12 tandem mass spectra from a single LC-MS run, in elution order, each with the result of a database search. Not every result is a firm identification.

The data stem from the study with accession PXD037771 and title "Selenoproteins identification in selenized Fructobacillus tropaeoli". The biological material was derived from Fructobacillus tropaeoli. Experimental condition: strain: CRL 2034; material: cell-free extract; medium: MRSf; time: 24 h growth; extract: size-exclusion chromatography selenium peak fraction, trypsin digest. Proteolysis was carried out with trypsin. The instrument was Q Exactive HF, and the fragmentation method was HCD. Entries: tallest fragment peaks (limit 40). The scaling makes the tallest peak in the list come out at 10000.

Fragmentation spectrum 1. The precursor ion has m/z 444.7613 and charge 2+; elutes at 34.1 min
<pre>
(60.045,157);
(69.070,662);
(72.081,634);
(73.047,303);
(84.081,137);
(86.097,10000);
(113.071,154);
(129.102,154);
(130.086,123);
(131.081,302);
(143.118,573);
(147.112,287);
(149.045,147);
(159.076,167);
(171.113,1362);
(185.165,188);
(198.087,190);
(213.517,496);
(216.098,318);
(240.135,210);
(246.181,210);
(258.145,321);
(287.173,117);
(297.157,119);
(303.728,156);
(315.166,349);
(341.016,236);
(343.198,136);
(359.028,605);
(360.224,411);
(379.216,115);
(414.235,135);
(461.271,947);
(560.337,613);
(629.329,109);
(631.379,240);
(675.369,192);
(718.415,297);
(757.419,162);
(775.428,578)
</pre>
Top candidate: IGSAVTNVK 0.99
PTMs: none; Molecular formula: C38H69N11O13; Calculated monoisotopic mass: 887.5076 Da; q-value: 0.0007; Taxon: Fructobacillus tropaeoli; Observed mass: 887.508 Da; Residues the ladder does not order: none
Assigned peaks: 86.10: imm. L/I; 171.11: b2; 461.27: y4; 72.08: imm. V; 560.34: y5; 775.43: y8; 143.12: a2; 360.22: y3; 315.17: VTN internal; 258.15: b3; 216.10: TN internal; 131.08: SA-CO internal; 718.42: y7; 147.11: y1; 631.38: y6; 246.18: y2; 240.14: b3-H2O; 198.09: TN-H2O internal; 159.08: SA internal; 757.42: y8-H2O; 60.05: imm. S; 129.10: y1-H2O; 84.08: imm. K-NH3; 343.20: y3-NH3; 414.24: VTNV internal; 130.09: y1-NH3; 297.16: VTN-H2O internal; 379.22: y8-H2O 2+

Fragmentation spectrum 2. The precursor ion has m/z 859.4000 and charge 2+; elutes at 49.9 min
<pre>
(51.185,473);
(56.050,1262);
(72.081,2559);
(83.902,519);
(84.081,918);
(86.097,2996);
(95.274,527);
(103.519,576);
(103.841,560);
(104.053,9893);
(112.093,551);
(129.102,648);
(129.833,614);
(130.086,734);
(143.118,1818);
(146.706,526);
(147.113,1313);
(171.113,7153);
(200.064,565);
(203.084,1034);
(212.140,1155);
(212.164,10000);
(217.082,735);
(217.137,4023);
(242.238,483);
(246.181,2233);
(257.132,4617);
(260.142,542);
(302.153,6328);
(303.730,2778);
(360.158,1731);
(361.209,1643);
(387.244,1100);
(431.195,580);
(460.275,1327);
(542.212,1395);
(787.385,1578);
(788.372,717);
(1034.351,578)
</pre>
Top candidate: VAMIDTNADPDDVDVK 0.90
PTMs: none; Molecular formula: C71H116N18O29S; Calculated monoisotopic mass: 1716.7876 Da; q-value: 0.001; Taxon: Fructobacillus tropaeoli; Observed mass: 1716.785 Da; Residues the ladder does not order: V1-A2, I4-D9, P10-D12
Assigned peaks: 104.05: imm. M; 171.11: b2; 302.15: b3; 86.10: imm. L/I; 72.08: imm. V; 246.18: y2; 143.12: a2; 360.16: MID internal; 361.21: y3; 787.39: y7; 542.21: PDDVD internal; 460.28: y4; 147.11: y1; 203.08: AM internal; 84.08: imm. K-NH3; 217.08: DT internal; 130.09: y1-NH3; 129.10: y1-H2O; 431.20: AMID internal

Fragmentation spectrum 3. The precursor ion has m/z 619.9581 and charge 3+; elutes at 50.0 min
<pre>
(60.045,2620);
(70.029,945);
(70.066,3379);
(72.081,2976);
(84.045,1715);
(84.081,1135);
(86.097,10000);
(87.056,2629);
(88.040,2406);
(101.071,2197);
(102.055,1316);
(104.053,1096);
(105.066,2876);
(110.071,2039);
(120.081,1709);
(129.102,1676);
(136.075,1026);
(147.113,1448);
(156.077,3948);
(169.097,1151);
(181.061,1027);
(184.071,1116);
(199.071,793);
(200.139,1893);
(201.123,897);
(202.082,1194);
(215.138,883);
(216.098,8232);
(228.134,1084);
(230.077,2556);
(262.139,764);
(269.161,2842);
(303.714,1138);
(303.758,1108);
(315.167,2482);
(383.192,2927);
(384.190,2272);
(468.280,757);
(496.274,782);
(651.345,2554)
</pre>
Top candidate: SQVFSTAEDNQPAVDIH 0.90
PTMs: none; Molecular formula: C79H120N22O30; Calculated monoisotopic mass: 1856.8541 Da; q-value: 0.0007; Taxon: Fructobacillus tropaeoli; Observed mass: 1856.852 Da; Residues the ladder does not order: S1-Q2, F4-Q11, P12-V14
Assigned peaks: 86.10: imm. L/I; 216.10: b2; 156.08: y1; 70.07: imm. P; 72.08: imm. V; 383.19: PAVD internal; 269.16: y2; 87.06: imm. N; 60.05: a1; 230.08: DN internal; 651.35: y6; 315.17: b3; 88.04: imm. D; 384.19: y3; 101.07: imm. Q; 110.07: imm. H; 200.14: QV-CO internal; 84.05: imm. E-H2O; 120.08: imm. F; 102.06: imm. E; 202.08: DN-CO internal; 169.10: PA internal; 228.13: QV internal; 199.07: b2-NH3; 496.27: PAVDI internal

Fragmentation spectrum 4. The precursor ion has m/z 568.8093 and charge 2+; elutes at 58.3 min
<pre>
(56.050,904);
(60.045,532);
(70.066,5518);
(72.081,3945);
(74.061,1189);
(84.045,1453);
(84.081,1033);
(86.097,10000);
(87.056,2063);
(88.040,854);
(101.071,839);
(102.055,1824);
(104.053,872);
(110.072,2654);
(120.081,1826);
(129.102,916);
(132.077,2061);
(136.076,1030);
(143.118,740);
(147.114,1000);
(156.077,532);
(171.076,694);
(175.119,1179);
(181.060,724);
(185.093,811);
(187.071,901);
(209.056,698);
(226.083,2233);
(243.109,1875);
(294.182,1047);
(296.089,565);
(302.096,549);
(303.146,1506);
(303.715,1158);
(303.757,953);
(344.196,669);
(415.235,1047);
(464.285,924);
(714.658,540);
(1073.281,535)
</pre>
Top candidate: NQSPFVAVFK 0.65
Observed mass: 1135.604 Da
Assigned peaks: 70.07: imm. P; 72.08: imm. V; 226.08: b2-NH3; 87.06: a1; 243.11: b2; 120.08: imm. F; 84.05: imm. Q-NH3; 294.18: y2; 415.24: PFVA internal; 84.08: imm. K-NH3; 147.11: y1; 464.29: y4; 129.10: y1-H2O; 101.07: imm. Q; 344.20: PFV internal; 60.05: imm. S

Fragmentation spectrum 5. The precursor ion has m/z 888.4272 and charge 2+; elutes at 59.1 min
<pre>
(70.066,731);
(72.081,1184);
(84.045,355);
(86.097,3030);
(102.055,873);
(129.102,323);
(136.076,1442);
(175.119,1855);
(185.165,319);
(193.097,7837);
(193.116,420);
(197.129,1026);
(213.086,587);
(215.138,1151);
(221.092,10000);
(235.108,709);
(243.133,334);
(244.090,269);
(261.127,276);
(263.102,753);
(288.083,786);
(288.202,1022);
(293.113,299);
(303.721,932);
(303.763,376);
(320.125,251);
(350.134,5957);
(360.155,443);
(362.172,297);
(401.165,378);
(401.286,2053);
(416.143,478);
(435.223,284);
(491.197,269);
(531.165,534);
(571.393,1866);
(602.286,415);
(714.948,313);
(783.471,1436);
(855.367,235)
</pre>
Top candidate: GYEIN(+0.98)GDQDPDGILLR 0.45
Observed mass: 1774.840 Da
Assigned peaks: 221.09: b2; 193.10: a2; 350.13: b3; 86.10: imm. L/I; 401.29: y3; 571.39: y5; 175.12: y1; 136.08: imm. Y; 783.47: y7; 215.14: EI-CO internal; 288.20: y2; 102.06: imm. E; 288.08: N(+0.98)GD internal; 70.07: imm. P; 213.09: DP internal; 416.14: N(+0.98)GDQ internal; 401.17: IN(+0.98)GD internal; 84.05: imm. E-H2O; 243.13: EI internal; 293.11: YE internal; 244.09: DQ internal

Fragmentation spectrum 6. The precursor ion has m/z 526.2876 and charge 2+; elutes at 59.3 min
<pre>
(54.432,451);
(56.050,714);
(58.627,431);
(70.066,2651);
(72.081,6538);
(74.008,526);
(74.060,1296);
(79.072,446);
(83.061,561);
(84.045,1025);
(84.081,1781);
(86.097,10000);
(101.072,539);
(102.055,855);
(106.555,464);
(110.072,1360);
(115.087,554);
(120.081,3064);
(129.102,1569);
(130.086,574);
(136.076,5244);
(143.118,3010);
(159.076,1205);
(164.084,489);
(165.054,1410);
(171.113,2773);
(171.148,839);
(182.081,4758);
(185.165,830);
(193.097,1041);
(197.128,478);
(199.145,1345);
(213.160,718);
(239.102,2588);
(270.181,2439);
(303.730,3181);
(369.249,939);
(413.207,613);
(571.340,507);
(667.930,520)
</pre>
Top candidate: AVVVLTETGY 0.99
PTMs: none; Molecular formula: C48H78N10O16; Calculated monoisotopic mass: 1050.5597 Da; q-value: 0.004; Taxon: Fructobacillus tropaeoli; Observed mass: 1050.561 Da; Residues the ladder does not order: A1-V2, L5-T8
Assigned peaks: 86.10: imm. L/I; 72.08: imm. V; 136.08: imm. Y; 182.08: y1; 143.12: a2; 171.11: b2; 239.10: y2; 270.18: b3; 199.15: VV internal; 74.06: imm. T; 159.08: TG internal; 84.05: imm. E-H2O; 369.25: b4; 102.06: imm. E; 171.15: VV-CO internal; 185.17: VL-CO internal; 213.16: VL internal

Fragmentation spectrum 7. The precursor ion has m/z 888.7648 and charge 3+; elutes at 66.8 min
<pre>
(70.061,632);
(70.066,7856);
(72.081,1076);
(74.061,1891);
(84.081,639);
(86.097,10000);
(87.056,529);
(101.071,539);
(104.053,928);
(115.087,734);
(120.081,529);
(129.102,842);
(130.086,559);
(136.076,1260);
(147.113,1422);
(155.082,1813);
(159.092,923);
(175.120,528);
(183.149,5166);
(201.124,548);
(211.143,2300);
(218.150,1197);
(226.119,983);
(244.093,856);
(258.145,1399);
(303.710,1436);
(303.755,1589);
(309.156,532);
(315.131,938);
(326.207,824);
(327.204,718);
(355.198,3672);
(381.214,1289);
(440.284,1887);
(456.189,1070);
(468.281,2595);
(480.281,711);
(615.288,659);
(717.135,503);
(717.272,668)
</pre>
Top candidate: SGLPIPGWDGNMTTPGATESVDVYAK via the M+1 peak 0.85
PTMs: none; Molecular formula: C117H179N29O40S; Calculated monoisotopic mass: 2662.2585 Da; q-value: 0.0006; Taxon: Fructobacillus tropaeoli; Observed mass: 2663.273 Da (M+1 peak); Residues the ladder does not order: S1-L3, P6-D22
Assigned peaks: 86.10: imm. L/I; 70.07: imm. P; 183.15: LP-CO internal; 355.20: b4; 468.28: b5; 211.14: LP internal; 74.06: y1 2+; 440.28: a5; 155.08: PG internal; 147.11: y1; 258.15: b3; 381.21: y3; 136.08: imm. Y; 218.15: y2; 72.08: imm. V; 456.19: PGWD internal; 226.12: PGA internal; 104.05: imm. M; 159.09: imm. W; 129.10: y1-H2O; 327.20: a4; 480.28: y4; 84.08: imm. K-NH3; 130.09: y1-NH3; 201.12: y2-NH3; 87.06: imm. N

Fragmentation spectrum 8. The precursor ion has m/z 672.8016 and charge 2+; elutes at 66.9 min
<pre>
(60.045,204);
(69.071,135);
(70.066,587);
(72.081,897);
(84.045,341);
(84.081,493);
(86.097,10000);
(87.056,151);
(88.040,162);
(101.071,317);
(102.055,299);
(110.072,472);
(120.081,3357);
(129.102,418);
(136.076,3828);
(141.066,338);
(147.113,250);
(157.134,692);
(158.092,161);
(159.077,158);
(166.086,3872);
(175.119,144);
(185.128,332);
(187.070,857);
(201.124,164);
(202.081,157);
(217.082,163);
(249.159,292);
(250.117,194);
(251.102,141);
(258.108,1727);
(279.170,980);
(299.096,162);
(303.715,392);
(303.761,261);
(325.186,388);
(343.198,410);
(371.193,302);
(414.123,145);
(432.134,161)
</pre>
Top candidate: ADAITDDNSYLF 0.50
Observed mass: 1343.589 Da
Assigned peaks: 86.10: imm. L/I; 166.09: y1; 136.08: imm. Y; 120.08: imm. F; 258.11: b3; 279.17: y2; 187.07: b2; 157.13: AI-CO internal; 343.20: a4; 185.13: AI internal; 371.19: b4; 60.05: imm. S; 217.08: TD internal; 88.04: imm. D; 432.13: DDNS internal; 159.08: a2; 202.08: NS internal; 87.06: imm. N; 251.10: SY internal

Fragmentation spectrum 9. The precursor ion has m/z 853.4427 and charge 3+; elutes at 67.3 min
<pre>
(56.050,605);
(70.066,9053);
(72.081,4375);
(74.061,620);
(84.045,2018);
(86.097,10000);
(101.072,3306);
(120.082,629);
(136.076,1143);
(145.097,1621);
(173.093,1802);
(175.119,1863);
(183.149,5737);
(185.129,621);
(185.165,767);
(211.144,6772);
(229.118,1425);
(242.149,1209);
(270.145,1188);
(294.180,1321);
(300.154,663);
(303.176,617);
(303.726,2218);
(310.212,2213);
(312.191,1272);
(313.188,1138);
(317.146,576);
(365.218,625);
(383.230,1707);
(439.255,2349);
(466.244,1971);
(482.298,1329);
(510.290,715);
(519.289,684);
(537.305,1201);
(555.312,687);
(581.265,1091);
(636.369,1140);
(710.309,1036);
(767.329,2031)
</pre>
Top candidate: TAPITAVGSTALQPLVEAAGEDYQR 0.90
PTMs: none; Molecular formula: C111H180N30O39; Calculated monoisotopic mass: 2557.3024 Da; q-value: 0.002; Observed mass: 2557.306 Da; Residues the ladder does not order: T1-A2, T5-A6, V7-A19
Assigned peaks: 86.10: imm. L/I; 70.07: imm. P; 211.14: PI internal; 183.15: PI-CO internal; 72.08: imm. V; 101.07: imm. Q; 439.26: PLVE internal; 310.21: PLV internal; 767.33: y6; 84.05: imm. E-H2O; 466.24: y3; 175.12: y1; 173.09: b2; 383.23: b4; 145.10: a2; 229.12: VE internal; 482.30: PITAV internal; 294.18: PIT-H2O internal; 312.19: PIT internal; 242.15: a3; 537.31: b6-H2O; 270.15: b3; 136.08: imm. Y; 636.37: b7-H2O; 313.19: ALQ internal; 581.27: y4; 710.31: y5; 510.29: PLVEA internal; 555.31: b6; 300.15: VEA internal; 365.22: b4-H2O; 185.13: AL internal; 74.06: a1; 303.18: y2; 317.15: GSTA internal

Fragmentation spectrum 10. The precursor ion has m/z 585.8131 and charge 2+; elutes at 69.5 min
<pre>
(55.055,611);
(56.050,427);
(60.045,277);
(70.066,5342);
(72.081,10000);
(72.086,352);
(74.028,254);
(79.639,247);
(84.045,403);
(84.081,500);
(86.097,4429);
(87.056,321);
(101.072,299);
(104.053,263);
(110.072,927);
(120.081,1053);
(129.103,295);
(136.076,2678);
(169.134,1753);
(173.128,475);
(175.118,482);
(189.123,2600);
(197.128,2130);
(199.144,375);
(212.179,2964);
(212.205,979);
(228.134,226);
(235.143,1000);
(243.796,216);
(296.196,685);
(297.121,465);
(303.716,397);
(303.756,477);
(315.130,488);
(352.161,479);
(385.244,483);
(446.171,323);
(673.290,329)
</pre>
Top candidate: EANMLNIPVVA 0.75
Observed mass: 1169.612 Da
Assigned peaks: 72.08: imm. V; 70.07: imm. P; 86.10: imm. L/I; 189.12: y2; 197.13: PV internal; 169.13: PV-CO internal; 296.20: PVV internal; 315.13: b3; 385.24: y4; 297.12: b3-H2O; 84.05: imm. E-H2O; 199.14: VV internal; 446.17: b4; 87.06: imm. N; 104.05: imm. M; 228.13: LN internal

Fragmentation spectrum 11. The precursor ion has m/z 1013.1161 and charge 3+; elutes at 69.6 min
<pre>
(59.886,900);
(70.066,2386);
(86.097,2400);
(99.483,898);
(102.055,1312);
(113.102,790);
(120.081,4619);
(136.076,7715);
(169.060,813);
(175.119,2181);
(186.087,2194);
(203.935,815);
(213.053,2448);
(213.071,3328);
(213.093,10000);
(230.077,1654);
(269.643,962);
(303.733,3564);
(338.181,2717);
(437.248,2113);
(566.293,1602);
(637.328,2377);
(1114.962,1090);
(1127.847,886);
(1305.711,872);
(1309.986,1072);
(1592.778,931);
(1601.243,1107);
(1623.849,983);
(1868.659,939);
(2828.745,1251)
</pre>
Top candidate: GQYEGWYSVSDEEYFTESQLAEVYR via the M+2 peak 0.90
PTMs: none; Molecular formula: C137H187N31O48; Calculated monoisotopic mass: 3034.3145 Da; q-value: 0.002; Taxon: Fructobacillus tropaeoli; Observed mass: 3036.326 Da (M+2 peak); Residues the ladder does not order: G1-Q2, Y3-L20
Assigned peaks: 136.08: imm. Y; 120.08: imm. F; 338.18: y2; 86.10: imm. L/I; 637.33: y5; 186.09: b2; 175.12: y1; 437.25: y3; 566.29: y4; 102.06: imm. E; 169.06: b2-NH3

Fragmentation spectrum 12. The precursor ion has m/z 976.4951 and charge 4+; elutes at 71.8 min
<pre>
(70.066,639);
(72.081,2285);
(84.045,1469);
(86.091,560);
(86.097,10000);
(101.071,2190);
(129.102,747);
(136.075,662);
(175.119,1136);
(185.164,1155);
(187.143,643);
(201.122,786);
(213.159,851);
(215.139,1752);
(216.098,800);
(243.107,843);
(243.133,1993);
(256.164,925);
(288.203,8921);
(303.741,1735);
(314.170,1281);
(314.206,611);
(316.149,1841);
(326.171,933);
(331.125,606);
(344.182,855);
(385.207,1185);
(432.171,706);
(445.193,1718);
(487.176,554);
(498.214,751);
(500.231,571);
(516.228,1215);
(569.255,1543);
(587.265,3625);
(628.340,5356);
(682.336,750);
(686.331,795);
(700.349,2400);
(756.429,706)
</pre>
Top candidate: SDLEAALVTSQDENQLETLVANYQNADVIKPQDLR via the M+2 peak 0.85
PTMs: none; Molecular formula: C166H270N46O62; Calculated monoisotopic mass: 3899.9389 Da; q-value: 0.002; Observed mass: 3901.951 Da (M+2 peak); Residues the ladder does not order: S1-L3, V8-I29, P31-D33
Assigned peaks: 86.10: imm. L/I; 288.20: y2; 628.34: y5; 587.27: b6; 700.35: b7; 72.08: imm. V; 101.07: imm. Q; 243.13: LE internal; 316.15: b3; 215.14: TL internal; 445.19: b4; 569.26: b6-H2O; 84.05: imm. E-H2O; 314.17: LEA internal; 516.23: b5; 385.21: LEAA internal; 185.16: LV-CO internal; 175.12: y1; 326.17: LET-H2O internal; 256.16: AAL internal; 344.18: LET internal; 213.16: LV internal; 243.11: NQ internal; 216.10: SQ internal; 201.12: VT internal; 498.21: b5-H2O; 682.34: b7-H2O; 432.17: TSQD internal; 756.43: y6; 136.08: imm. Y; 187.14: TL-CO internal; 70.07: imm. P; 314.21: LVT internal; 331.13: SQD internal; 487.18: QDEN internal